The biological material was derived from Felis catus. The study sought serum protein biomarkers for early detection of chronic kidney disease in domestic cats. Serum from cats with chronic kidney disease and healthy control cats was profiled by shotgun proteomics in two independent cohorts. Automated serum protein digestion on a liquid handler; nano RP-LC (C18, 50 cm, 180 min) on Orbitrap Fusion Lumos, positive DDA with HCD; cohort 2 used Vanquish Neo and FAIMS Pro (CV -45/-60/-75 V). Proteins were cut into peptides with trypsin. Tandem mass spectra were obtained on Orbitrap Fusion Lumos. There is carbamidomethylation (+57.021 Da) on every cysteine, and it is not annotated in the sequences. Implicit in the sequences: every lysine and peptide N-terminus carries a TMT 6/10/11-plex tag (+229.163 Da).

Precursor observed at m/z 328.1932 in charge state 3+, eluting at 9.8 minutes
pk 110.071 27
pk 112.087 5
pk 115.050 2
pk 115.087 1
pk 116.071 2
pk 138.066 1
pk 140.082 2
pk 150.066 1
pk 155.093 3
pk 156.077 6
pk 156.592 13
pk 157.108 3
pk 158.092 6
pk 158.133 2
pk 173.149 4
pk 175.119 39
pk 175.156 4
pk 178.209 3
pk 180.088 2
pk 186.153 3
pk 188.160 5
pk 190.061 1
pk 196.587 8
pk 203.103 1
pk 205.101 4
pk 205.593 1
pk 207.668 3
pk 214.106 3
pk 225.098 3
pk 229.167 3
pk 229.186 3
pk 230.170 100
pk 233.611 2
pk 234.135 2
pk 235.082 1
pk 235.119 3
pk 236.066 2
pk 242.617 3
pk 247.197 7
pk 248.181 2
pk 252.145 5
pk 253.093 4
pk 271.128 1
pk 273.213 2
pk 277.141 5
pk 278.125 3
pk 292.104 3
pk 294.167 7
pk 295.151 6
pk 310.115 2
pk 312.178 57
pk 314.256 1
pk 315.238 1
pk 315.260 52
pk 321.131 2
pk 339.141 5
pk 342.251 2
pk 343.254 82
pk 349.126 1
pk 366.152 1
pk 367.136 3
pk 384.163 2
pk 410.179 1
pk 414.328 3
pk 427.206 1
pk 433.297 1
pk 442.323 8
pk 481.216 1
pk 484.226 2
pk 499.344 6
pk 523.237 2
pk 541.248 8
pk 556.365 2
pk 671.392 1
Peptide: LVGGDHR
Match probability: 0.99
Calculated mass: 981.5559 Da; Mass error: +1.9 ppm; Bonds covered: 6 of 6; Neutral mass: 981.558 Da
Identified fragments: 110.07 is immonium H, 112.09 is immonium R-NH3, 115.05 is internal-GG, 156.59 is y2++, 157.11 is y1-H2O, 158.09 is y1-NH3, 175.12 is y1, 205.10 is y3-H2O++, 205.59 is y3-NH3++, 214.11 is y3++, 225.10 is internal-DH-CO, 230.17 is tag ion, 233.61 is y4-H2O++, 242.62 is y4++, 253.09 is internal-DH, 271.13 is y5++, 294.17 is y2-H2O, 295.15 is y2-NH3, 310.12 is internal-GDH, 312.18 is y2, 315.26 is a1, 343.25 is b1, 367.14 is internal-GGDH, 410.18 is y3-NH3, 414.33 is a2, 427.21 is y3, 442.32 is b2, 484.23 is y4, 499.34 is b3, 523.24 is y5-H2O, 541.25 is y5, 556.37 is b4, 671.39 is b5